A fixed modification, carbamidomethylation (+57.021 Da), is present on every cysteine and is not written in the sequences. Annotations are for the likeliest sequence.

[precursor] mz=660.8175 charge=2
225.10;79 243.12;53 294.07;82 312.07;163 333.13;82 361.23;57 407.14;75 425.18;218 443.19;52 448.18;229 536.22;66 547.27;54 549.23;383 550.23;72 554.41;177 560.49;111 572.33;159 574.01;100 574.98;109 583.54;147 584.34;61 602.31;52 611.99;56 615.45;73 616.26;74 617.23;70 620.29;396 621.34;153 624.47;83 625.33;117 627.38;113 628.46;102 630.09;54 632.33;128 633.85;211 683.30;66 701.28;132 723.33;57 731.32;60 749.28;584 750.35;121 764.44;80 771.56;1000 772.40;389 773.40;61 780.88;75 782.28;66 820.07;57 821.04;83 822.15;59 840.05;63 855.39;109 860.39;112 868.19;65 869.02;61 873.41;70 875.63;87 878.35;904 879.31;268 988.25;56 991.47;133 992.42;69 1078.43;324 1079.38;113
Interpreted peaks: 333.13 = y3+, 448.18 = y4+, 549.23 = y5+, 620.29 = y6+, 749.28 = y7+, 878.35 = y8+, 991.47 = y9+, 1078.43 = y10+, 583.54 = y11++, 243.12 = b2+, 443.19 = b4+, 572.33 = b5+, 701.28 = b6+, 873.41 = b8+, 602.31 = y6-H2O+, 731.32 = y7-H2O+, 860.39 = y8-H2O+, 225.10 = b2-H2O+, 312.07 = b3-H2O+, 425.18 = b4-H2O+, 683.30 = b6-H2O+, 855.39 = b8-H2O+, 550.23 = y5+ M+1, 621.34 = y6+ M+1, 750.35 = y7+ M+1, 879.31 = y8+ M+1, 992.42 = y9+ M+1, 1079.38 = y10+ M+1
Sequences that fit:
1. [Acetyl]-LSSIEEATDSAR - 0.85
Mass error: -0.0 ppm | Order not fixed by the main ion series: S10-R12

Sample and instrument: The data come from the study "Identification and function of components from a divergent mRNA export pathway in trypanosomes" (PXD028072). The sample was sourced from Trypanosoma cruzi Dm28c. Sample conditions: strain: Dm28c; genotype: wild type. Protein cleavage by trypsin. What were the spectra measured on? LTQ Orbitrap XL ETD. Fragment masses are of low resolution, good to about 0.5 m/z.